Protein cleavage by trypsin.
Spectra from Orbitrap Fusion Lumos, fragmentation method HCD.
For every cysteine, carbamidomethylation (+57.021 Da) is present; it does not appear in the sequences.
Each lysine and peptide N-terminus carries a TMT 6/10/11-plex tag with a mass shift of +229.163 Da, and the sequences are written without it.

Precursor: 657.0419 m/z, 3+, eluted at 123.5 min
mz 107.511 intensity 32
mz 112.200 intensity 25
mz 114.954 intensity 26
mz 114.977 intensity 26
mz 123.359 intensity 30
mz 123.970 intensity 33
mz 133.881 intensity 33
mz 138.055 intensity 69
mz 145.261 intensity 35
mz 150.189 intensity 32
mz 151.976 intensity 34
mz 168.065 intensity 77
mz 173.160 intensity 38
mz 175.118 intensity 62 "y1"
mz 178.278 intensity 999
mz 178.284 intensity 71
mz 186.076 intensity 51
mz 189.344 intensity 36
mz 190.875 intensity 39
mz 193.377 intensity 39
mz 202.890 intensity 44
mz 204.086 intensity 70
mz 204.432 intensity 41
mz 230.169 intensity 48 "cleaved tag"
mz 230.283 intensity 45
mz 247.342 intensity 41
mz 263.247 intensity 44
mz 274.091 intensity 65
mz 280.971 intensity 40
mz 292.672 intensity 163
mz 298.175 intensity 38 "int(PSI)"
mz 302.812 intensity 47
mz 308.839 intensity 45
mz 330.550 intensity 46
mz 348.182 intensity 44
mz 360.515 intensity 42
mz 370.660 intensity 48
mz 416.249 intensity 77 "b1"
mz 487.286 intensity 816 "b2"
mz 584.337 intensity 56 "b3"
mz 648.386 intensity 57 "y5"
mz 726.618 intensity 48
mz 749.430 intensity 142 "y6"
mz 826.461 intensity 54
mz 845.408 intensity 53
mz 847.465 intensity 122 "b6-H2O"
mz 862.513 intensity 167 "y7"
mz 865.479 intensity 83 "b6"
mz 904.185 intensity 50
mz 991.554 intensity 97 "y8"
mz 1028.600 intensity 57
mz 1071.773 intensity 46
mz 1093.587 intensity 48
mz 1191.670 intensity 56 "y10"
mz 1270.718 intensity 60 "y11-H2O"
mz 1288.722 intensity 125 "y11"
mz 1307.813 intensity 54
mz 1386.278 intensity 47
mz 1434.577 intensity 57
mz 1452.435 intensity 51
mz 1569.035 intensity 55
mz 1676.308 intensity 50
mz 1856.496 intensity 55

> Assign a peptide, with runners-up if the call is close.
WAPPPSIELTNFLVR [99%]

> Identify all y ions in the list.
y1, y5, y6, y7, y8, y10 and y11.

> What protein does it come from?
Fibronectin (FN1, Q28275, Canis lupus), residues 1342 to 1356; the same sequence is also encoded elsewhere (other genes: 2).

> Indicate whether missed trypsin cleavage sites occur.
Count: 0.

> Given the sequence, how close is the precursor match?
Compared with the calculated m/z (657.0418), the error amounts to +0.2 ppm.